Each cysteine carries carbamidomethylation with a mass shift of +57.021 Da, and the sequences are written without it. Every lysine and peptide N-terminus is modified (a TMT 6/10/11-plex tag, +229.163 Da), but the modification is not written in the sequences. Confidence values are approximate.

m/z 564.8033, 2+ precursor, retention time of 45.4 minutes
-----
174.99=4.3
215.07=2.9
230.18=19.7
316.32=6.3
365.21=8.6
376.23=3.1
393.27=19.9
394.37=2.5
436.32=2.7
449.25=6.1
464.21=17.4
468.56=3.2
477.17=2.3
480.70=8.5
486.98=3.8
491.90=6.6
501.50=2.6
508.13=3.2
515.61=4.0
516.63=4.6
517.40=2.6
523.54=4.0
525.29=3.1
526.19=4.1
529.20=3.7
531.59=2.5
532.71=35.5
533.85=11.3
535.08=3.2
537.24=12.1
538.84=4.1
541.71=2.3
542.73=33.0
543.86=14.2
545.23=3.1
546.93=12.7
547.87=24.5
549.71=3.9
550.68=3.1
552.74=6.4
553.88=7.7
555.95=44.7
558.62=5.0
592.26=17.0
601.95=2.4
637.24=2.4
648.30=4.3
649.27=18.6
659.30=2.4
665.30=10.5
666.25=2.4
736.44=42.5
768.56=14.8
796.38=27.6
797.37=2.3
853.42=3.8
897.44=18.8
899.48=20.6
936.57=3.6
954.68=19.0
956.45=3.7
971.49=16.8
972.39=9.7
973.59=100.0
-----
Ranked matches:
* YAQGFTGR (high)
Modifications: only the fixed ones
Elemental formula: C48[13C]4H78N13[15N]O14
Monoisotopic mass: 1127.5926 Da
Mass error: -0.5 ppm
Intensity explained: 36%
Bonds covered: 7 of 7
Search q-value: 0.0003
Stretches of unproven order: none
Marked peaks: parent-H2O^2 555.95, y7 736.44, b5 796.38, b1 393.27, b6 897.44, b4 649.27, b2 464.21, b3 592.26, y5 537.24, y6 665.30, a1 365.21, y1 174.99, y6-NH3 648.30, y2-NH3 215.07, a2 436.32, b1 isotope 394.37, y6 isotope 666.25, b5 isotope 797.37

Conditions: The analysed material came from Homo sapiens. Sample details: material: bronchoalveolar lavage fluid supernatant; mixed groups: active TB pretreatment and end of treatment in one TMT set; extract: albumin and IgG depleted, C18 StageTip fractionated peptides; fraction: fraction 4. The proteins underwent trypsin digestion. Run on Orbitrap Fusion Lumos, fragmented with CID. Fragment tolerance: 0.5 m/z.